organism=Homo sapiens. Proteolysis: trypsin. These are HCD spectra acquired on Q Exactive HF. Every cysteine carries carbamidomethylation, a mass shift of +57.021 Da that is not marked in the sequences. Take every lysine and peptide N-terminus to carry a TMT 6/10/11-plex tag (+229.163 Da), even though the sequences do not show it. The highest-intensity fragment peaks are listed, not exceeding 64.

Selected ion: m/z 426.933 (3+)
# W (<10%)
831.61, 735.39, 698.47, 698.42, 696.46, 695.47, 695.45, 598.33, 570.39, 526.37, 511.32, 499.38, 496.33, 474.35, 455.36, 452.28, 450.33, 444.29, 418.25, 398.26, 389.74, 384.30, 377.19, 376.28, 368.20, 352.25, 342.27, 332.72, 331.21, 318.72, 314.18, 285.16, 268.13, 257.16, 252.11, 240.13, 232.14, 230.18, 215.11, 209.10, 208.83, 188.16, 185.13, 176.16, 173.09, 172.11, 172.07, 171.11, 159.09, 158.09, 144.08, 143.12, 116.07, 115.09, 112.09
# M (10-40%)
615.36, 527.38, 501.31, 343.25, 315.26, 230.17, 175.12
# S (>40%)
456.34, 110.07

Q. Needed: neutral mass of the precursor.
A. 1277.777 Da, from (m/z − 1.00728) × 3.

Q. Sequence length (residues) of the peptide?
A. 10 residues in total.

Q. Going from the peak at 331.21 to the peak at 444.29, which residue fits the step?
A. Observed difference: 113.08. Matching residue: leucine or isoleucine (L/I). Residue mass: 113.08.

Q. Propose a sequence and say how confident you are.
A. ILAHNGLVGR 99%

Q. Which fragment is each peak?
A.
110.07: immonium H
112.09: immonium R-NH3
143.12: int. GL-CO
144.08: int. NG-CO
158.09: y1-NH3
171.11: int. GL
172.07: int. NG
175.12: y1
185.13: int. LA
209.10: int. AH
215.11: y2-NH3
230.17: cleaved tag
232.14: y2
252.11: int. HN
285.16: int. NGL
314.18: y3-NH3
315.26: a1
331.21: y3
332.72: b4²⁺
343.25: b1
368.20: y7-NH3²⁺
389.74: b5²⁺
418.25: b6²⁺
444.29: y4
456.34: b2
499.38: a3
501.31: y5
527.38: b3
598.33: y6-NH3
615.36: y6
735.39: y7-NH3

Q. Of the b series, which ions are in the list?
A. b1, b2, b3, b4, b5 and b6.

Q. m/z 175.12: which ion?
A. m/z 175.12 is due to y1, that is, the last residue (R), charge 1+.

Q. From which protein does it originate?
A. Insulin-like growth factor 2 mRNA-binding protein 2 (IGF2BP2, Q9Y6M1), residues 279 to 288.